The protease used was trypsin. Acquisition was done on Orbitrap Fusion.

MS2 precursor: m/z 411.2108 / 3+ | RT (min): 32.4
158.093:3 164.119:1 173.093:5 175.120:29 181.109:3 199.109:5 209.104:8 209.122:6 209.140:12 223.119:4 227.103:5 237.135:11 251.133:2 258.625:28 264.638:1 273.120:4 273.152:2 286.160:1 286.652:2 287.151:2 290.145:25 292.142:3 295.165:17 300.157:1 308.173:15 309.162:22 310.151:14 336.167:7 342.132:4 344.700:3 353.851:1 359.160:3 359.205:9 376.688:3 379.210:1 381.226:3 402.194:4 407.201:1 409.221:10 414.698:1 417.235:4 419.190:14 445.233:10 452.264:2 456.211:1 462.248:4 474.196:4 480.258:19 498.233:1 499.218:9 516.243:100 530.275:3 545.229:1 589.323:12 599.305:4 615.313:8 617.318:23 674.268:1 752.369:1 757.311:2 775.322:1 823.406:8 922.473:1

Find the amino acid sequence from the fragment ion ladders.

The precursor ion at m/z 411.2108 carries charge 3+, so its neutral mass is 1230.611 Da.

y series, read from the C-terminus, beginning at water plus a proton (19.018):
y1 175.120: +156.102 = R
y2 290.145: +115.025 = D
y3 419.190: +129.045 = E
y4 516.243: +97.053 = P
y5 615.313: +99.070 = V
y6 752.369: +137.056 = H
y7 823.406: +71.037 = A
y8 922.473: +99.067 = V
Delta (MH+ - last y): 309.14 = a stretch of undetermined residues

From a start of one proton (1.007), the b ions read from the N-terminal end:
b2 173.093: +172.086 = a gap, perhaps A + T
b3 310.151: +137.058 = H
b4 409.221: +99.070 = V
b5 480.258: +71.037 = A
b6 617.318: +137.060 = H

That gives [172.086 Da]HVAHVPEDR; these steps do not settle the rest.

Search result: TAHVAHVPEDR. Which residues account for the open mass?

- TA: calculated 172.085, observed 172.086
Its calculated mass is 1230.611 Da, and the precursor gives 1230.611.

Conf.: secure, 99%
Identified fragments:
- y1-NH3, 158.09
- b2, 173.09
- y1, 175.12
- internal-AH-CO, 181.11
- internal-PE-CO, 199.11
- internal-AH, 209.10
- internal-HV-CO, 209.14
- internal-PE, 227.10
- internal-HV, 237.14
- y4++, 258.63
- y2-NH3, 273.12
- y2, 290.15
- b3-H2O, 292.14
- b6-H2O++, 300.16
- internal-AHV, 308.17
- b6++, 309.16
- b3, 310.15
- internal-PED, 342.13
- y9+++, 353.85
- y6++, 376.69
- internal-AHVA, 379.21
- a4, 381.23
- b4, 409.22
- y3, 419.19
- internal-HVAH, 445.23
- a5, 452.26
- b5-H2O, 462.25
- b5, 480.26
- y4-H2O, 498.23
- y4-NH3, 499.22
- y4, 516.24
- y9++, 530.28
- a6, 589.32
- b6-H2O, 599.31
- y5, 615.31
- b6, 617.32
- y6, 752.37
- y7, 823.41
- y8, 922.47